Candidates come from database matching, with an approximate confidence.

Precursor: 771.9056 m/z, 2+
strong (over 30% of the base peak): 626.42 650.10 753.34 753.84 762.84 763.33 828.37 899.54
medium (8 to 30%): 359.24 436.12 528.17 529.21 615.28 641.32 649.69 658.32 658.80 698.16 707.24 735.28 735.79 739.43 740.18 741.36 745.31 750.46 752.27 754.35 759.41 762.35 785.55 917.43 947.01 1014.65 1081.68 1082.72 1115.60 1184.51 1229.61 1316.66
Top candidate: IISNTDASDPAVLAR
Probability correct: 99%
PTMs: none; Backbone bonds with an ion: 8 of 14; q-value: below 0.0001; Protein: Uncharacterized protein (AB1Y20_015902, A0AB34JZV5); Location: 223-237; Organism: Prymnesium parvum; Order not shown by the fragments: T5-D6, P10-V12, L13-R15
Marked peaks: 359.24 [y(3)]; 626.42 [y(6)]; 741.36 [y(7)]; 828.37 [y(8)]; 899.54 [y(9)]; 1115.60 [y(11)]; 1229.61 [y(12)]; 615.28 [y(12)++]; 1316.66 [y(13)]; 658.80 [y(13)++]; 917.43 [b(9)]; 1184.51 [b(12)]; 1014.65 [y(10) or b(10)]; 762.84 [p-H2O++]

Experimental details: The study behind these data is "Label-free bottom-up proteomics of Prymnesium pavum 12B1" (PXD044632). Sample species: Prymnesium parvum. Conditions of this sample: strain: 12B1; material: lyophilized cell pellet; extract: tryptic peptides (urea/SDS lysate). Digested with trypsin. Instrument: Orbitrap Fusion; fragmentation: CID. Expect fragment mass errors of up to 0.5 m/z.